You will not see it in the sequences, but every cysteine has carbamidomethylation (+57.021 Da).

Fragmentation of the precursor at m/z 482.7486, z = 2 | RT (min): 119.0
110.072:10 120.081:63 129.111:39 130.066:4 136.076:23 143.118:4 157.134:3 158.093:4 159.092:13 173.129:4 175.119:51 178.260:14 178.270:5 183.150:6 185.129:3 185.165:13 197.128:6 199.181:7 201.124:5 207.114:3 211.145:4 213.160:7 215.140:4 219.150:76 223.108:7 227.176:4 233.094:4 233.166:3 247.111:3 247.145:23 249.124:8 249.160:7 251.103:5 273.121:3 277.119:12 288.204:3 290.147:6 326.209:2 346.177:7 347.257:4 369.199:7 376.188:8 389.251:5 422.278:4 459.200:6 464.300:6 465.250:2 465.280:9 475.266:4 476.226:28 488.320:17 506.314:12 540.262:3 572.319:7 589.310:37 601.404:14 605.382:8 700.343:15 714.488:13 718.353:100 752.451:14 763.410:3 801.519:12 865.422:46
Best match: VFEIWDR (confident)
Modifications: none
Chemical formula: C46H65N11O12
Calculated mass: 963.4814 Da
Mass error: +1.3 ppm
Cleavages seen: 6 of 6
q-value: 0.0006
Protein: Peptidyl-dipeptidase Dcp protein (dcp, Q2K3C4)
Position in protein: 399-405
Precursor neutral mass: 963.483 Da
Ions assigned:
110.072 10 unassigned
120.081 63 Imm-F
129.111 39 unassigned
130.066 4 unassigned
136.076 23 unassigned
143.118 4 unassigned
157.134 3 unassigned
158.093 4 y1-NH3
159.092 13 Imm-W
173.129 4 unassigned
175.119 51 y1
178.260 14 unassigned
178.270 5 unassigned
183.150 6 unassigned
185.129 3 unassigned
185.165 13 unassigned
197.128 6 unassigned
199.181 7 unassigned
201.124 5 unassigned
207.114 3 unassigned
211.145 4 unassigned
213.160 7 unassigned
215.140 4 unassigned
219.150 76 a2
223.108 7 unassigned
227.176 4 unassigned
233.094 4 unassigned
233.166 3 unassigned
247.111 3 unassigned
247.145 23 b2
249.124 8 int. FE-CO
249.160 7 unassigned
251.103 5 unassigned
273.121 3 y2-NH3
277.119 12 int. FE
288.204 3 unassigned
290.147 6 y2
326.209 2 unassigned
346.177 7 unassigned
347.257 4 unassigned
369.199 7 unassigned
376.188 8 b3
389.251 5 unassigned
422.278 4 unassigned
459.200 6 y3-NH3
464.300 6 unassigned
465.250 2 unassigned
465.280 9 unassigned
475.266 4 unassigned
476.226 28 y3
488.320 17 unassigned
506.314 12 unassigned
540.262 3 unassigned
572.319 7 unassigned
589.310 37 y4
601.404 14 unassigned
605.382 8 unassigned
700.343 15 y5-H2O
714.488 13 unassigned
718.353 100 y5
752.451 14 unassigned
763.410 3 unassigned
801.519 12 unassigned
865.422 46 y6

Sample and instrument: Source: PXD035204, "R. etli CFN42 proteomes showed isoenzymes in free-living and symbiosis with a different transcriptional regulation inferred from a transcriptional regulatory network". Origin (species): Rhizobium etli CFN 42. The sample: strain: CFN42; material: free-living cells; setting: free-living culture; time: 6 h growth; medium: minimal medium with ammonium chloride and succinate. Enzymatic digestion was performed using trypsin. Instrument: LTQ (fragmentation by HCD).